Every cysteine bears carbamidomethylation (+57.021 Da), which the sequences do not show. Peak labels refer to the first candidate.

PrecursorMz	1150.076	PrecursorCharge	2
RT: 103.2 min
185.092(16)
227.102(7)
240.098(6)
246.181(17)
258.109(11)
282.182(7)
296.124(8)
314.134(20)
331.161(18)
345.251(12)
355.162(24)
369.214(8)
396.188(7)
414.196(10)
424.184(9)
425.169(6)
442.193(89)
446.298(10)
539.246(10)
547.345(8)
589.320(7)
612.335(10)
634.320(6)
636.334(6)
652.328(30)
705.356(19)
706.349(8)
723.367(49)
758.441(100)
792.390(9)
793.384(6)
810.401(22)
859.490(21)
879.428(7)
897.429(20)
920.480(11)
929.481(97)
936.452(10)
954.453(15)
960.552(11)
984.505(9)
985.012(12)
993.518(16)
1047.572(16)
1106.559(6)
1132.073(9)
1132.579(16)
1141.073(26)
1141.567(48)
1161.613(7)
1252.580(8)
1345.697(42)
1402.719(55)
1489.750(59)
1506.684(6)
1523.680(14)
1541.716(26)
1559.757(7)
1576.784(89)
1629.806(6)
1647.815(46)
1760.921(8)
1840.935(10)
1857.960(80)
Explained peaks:
y_2+: 246.181
y_3+: 345.251
y_4+: 446.298
y_5+: 547.345
y_7+: 758.441
y_8+: 859.490
y_10+: 1047.572
y_11+: 1161.613
y_13+: 1345.697
y_14+: 1402.719
y_15+: 1489.750
y_16+: 1576.784
y_17+: 1647.815
y_19+: 1857.960
y_19++: 929.481
y_20++: 993.518
y_22++: 1106.559
b_2+: 185.092
b_3+: 314.134
b_4+: 442.193
b_5+: 539.246
b_6+: 652.328
b_7+: 723.367
b_8+: 810.401
b_9+: 897.429
b_10+: 954.453
b_13+: 1252.580
b_16+: 1541.716
y_16-NH3+: 1559.757
y_17-H2O+: 1629.806
y_19-NH3+: 1840.935
y_19-H2O++: 920.480
y_20-H2O++: 984.505
b_3-H2O+: 296.124
b_4-H2O+: 424.184
b_4-NH3+: 425.169
b_6-H2O+: 634.320
b_7-H2O+: 705.356
b_8-H2O+: 792.390
b_9-H2O+: 879.428
b_10-H2O+: 936.452
a_4+: 414.196
precursor-H2O++: 1141.073
precursor-NH3++: 1141.567
internal-PE: 227.102
internal-EQ-H2O: 240.098
internal-EQ: 258.109
internal-PLA: 282.182
internal-PEQ: 355.162
internal-PLAS: 369.214
internal-PNTTVV: 612.335
internal-PEQPLA: 636.334
y_20-H2O++ M+1: 985.012
Call: SPEQPLASSGPSNSTTPNTTVVK 99%
Modified residues: none; Formula: C96H159N27O38; Intensity explained: 92%; Order not shown by the fragments: P11-S12, S14-T15, P17-N18, V22-K23

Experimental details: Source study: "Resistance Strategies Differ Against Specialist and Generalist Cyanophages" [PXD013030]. Recorded for this sample: organism: Synechococcus; treatment: cyanophage infection. The protein sample was treated with trypsin for digestion. The spectra come from Q Exactive, and fragmentation was by HCD.